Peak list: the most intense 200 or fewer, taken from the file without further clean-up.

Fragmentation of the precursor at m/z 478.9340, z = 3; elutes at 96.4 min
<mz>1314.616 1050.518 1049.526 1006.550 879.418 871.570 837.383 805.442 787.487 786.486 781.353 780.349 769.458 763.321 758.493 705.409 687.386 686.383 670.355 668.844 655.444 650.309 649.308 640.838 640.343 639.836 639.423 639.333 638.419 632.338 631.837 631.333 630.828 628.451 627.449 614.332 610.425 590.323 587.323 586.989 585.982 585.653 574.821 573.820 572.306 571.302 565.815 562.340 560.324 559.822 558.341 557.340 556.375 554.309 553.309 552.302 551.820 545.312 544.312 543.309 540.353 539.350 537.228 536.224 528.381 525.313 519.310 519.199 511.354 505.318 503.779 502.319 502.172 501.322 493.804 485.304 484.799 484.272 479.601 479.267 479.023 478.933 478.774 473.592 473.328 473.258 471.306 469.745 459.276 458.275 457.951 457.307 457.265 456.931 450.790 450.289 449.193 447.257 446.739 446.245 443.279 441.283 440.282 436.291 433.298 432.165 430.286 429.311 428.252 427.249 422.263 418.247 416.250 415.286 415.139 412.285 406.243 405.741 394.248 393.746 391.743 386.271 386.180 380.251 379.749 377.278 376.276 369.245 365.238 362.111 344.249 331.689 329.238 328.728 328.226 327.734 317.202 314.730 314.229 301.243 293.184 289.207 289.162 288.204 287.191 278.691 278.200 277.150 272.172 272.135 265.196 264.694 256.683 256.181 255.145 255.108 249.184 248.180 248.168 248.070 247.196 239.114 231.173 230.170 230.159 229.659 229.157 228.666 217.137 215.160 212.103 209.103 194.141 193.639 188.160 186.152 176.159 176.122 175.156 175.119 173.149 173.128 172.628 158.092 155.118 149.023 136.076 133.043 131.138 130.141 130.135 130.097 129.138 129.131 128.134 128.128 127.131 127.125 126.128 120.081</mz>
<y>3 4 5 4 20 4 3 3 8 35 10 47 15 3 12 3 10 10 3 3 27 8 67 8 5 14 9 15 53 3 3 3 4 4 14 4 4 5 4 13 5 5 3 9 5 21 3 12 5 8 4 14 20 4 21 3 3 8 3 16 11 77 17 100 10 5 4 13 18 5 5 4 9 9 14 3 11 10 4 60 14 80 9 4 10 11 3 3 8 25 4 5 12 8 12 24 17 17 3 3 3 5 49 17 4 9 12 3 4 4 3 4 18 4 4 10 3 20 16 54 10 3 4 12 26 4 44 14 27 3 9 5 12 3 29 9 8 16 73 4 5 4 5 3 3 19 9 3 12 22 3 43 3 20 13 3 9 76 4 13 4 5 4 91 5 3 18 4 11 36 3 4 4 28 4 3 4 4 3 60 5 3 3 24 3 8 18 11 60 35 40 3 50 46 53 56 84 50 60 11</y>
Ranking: {"[TMT6plex]-RAVVMISC[Carbamidomethyl]NR": "99%"}
Modified residues: a TMT 6/10/11-plex tag on the N-terminus and carbamidomethylation on C8
Elemental formula: C56[13C]4H108N19[15N]O16S2
Error: +0.2 ppm
Explained intensity: 60%
Bonds covered: 9 of 9
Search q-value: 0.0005
Protein match: Cation-dependent mannose-6-phosphate receptor (M6PR, P20645)
Organism: Homo sapiens
Measured neutral mass: 1433.780 Da
Order not fixed by the main ion series: none
Identified fragments: y1 (175.12) | y2 (289.16) | y3 (449.19) | y4 (536.22) | y5 (649.31) | y6 (780.35) | y7 (879.42) | y9 (1049.53) | b1 (386.27) | b1++ (193.64) | b2 (457.31) | b2++ (229.16) | b3 (556.38) | b3++ (278.69) | b4 (655.44) | b4++ (328.23) | b5 (786.49) | b5++ (393.75) | b6++ (450.29) | b7++ (493.80) | b8++ (573.82) | y1-NH3 (158.09) | y2-NH3 (272.14) | y3-NH3 (432.17) | y4-NH3 (519.20) | y6-NH3 (763.32) | b2-NH3 (440.28) | b3-NH3 (539.35) | b4-NH3 (638.42) | b5-NH3 (769.46) | b7-H2O++ (484.80) | a2 (429.31) | a3 (528.38) | a4 (627.45) | a5 (758.49) | p-NH3+++ (473.26) | p+++ (478.93) | SC[Carbamidomethyl] internal (248.07) | SC[Carbamidomethyl]N internal (362.11) | Imm-C(cam) (133.04) | tag ion (230.17) | reporter ion (126.13) | reporter ion (127.13) | reporter ion (127.13) | reporter ion (128.13) | reporter ion (128.13) | reporter ion (129.13) | reporter ion (129.14) | reporter ion (130.14) | reporter ion (130.14) | reporter ion (131.14) | y1 iso1 (176.12) | b1++ iso1 (194.14) | b2++ iso1 (229.66) | tag ion iso1 (231.17) | b4++ iso1 (328.73) | b5++ iso1 (394.25) | b2-NH3 iso1 (441.28) | b6++ iso1 (450.79) | p-NH3+++ iso1 (473.59) | p+++ iso1 (479.27) | p+++ iso2 (479.60) | b7-H2O++ iso1 (485.30) | y4 iso1 (537.23) | b3-NH3 iso1 (540.35) | a4 iso1 (628.45) | b4-NH3 iso1 (639.42) | y5 iso1 (650.31) | y6 iso1 (781.35) | b5 iso1 (787.49)

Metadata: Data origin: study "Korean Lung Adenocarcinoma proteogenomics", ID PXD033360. The sample under study is from Homo sapiens. Conditions of this sample: material: lung tissue; clinical group: never-smoker lung adenocarcinoma without EGFR or ALK alteration; extract: tryptic peptides, high-pH reversed-phase fraction, global proteome; fraction: 7. Proteins were subjected to digestion with trypsin. Note that the data were acquired on Q Exactive with HCD fragmentation.